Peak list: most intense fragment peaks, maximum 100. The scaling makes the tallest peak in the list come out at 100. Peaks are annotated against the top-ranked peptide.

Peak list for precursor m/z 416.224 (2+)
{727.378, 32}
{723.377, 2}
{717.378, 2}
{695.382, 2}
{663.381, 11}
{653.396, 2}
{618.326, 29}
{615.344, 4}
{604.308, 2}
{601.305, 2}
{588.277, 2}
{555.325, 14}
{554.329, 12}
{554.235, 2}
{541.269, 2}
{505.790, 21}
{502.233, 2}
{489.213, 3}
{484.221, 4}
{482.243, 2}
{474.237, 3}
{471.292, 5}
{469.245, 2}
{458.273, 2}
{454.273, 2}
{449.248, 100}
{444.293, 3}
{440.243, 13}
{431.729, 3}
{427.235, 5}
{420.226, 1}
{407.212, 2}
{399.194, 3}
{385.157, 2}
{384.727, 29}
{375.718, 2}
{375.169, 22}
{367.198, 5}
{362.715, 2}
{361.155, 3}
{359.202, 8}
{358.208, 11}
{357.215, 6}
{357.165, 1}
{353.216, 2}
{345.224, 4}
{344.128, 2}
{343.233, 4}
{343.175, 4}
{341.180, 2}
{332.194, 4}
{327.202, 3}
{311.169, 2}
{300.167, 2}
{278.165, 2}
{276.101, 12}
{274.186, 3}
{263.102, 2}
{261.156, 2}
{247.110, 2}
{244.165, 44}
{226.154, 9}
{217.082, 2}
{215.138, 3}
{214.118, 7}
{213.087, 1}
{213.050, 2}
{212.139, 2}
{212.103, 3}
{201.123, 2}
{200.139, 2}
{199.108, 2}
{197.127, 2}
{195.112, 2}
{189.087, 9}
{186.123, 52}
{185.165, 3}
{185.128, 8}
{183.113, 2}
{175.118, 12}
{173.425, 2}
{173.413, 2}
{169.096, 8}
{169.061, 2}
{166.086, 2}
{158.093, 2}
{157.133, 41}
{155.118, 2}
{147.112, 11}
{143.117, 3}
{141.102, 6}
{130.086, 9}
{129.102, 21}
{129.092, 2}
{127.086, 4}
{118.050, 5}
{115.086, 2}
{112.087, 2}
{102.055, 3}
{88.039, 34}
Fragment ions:
186.123: a2
244.165: y2
618.326: y5
375.169: VM(+15.99)Q internal
129.102: y1-H2O
554.329: y5-CH4SO
147.112: y1
130.086: y1-NH3
226.154: y2-H2O
359.202: y6 2+
214.118: b2
471.292: y4
343.233: y3
474.237: VM(+15.99)QV internal
489.213: b4
361.155: b3
327.202: y6-CH4SO 2+
588.277: b5
653.396: y6-CH4SO
601.305: y5-NH3
344.128: b3-NH3
Plausible peptides:
1) NVM(+15.99)QVPK 99%
Modified residues: oxidation on M3
Chemical formula: C35H62N10O11S
Theoretical neutral mass: 830.4320 Da
Matched intensity: 33%
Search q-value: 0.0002
Taxon: Enterocloster citroniae
Residues the ladder does not order: none

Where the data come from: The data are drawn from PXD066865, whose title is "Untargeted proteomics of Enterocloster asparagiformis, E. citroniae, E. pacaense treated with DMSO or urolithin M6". Conditions of this sample: material: cell lysate; treatment: vehicle (DMSO); time: 4 h. Protein digestion was performed with trypsin. The instrument in this experiment was Orbitrap Fusion.